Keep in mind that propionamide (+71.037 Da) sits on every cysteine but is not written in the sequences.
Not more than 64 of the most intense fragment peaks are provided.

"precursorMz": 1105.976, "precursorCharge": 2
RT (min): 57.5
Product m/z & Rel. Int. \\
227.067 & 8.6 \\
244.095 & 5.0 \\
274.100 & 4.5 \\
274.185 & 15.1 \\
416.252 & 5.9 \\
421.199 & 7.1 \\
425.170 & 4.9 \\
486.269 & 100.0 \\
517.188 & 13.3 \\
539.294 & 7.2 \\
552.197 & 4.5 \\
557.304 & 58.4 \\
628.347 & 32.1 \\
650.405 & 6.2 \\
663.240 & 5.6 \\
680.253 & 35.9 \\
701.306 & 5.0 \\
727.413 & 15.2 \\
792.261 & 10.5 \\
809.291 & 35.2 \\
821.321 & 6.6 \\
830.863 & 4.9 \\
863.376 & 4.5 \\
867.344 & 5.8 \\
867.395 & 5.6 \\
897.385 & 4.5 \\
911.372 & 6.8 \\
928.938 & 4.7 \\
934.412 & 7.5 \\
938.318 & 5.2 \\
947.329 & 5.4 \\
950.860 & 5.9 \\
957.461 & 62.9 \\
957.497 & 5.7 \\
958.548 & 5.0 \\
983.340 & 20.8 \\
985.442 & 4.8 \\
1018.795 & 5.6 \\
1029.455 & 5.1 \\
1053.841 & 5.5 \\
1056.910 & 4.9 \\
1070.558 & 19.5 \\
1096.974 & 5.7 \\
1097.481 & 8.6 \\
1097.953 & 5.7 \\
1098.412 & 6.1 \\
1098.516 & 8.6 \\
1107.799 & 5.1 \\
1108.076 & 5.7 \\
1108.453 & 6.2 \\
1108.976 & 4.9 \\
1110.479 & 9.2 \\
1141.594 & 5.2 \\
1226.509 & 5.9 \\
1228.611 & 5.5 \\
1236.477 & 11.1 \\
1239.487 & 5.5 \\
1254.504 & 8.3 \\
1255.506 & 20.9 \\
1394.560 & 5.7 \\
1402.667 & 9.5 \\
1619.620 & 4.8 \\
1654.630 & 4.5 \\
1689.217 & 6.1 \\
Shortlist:
- DQSGEYECSALN(deam)DVAAPDVR (fairly confident, 95%)
Modifications: deamidation on N12; Molecular formula: C90H139N25O38S; Bonds covered: 13 of 19; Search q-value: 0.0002; Protein match: Opioid-binding protein/cell adhesion molecule (OPCML, Q14982); Residues: 195-214; Measured neutral mass: 2209.937 Da
What each peak is: b2-NH3 (227.067), b2 (244.095), y2 (274.185), y4 (486.269), b5 (517.188), y5-H2O (539.294), y5 (557.304), y6 (628.347), b6 (680.253), y7 (727.413), b7-NH3 (792.261), b7 (809.291), y9 (957.461), b8 (983.340), y10 (1070.558), prec-H2O²⁺ (1096.974), prec-NH3²⁺ (1097.481), y11 (1141.594), a11 (1226.509), y12 (1228.611), b11-H2O (1236.477), b11 (1254.504), y13 (1402.667), b15 (1654.630)

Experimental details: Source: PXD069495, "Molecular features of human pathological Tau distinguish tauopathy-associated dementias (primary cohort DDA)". Sample organism: Homo sapiens. The sample: material: cerebral cortex; clinical group: Alzheimer disease; extract: sarkosyl-insoluble fraction. Digestion of the proteins employed trypsin. Mass spectrometer: timsTOF Pro.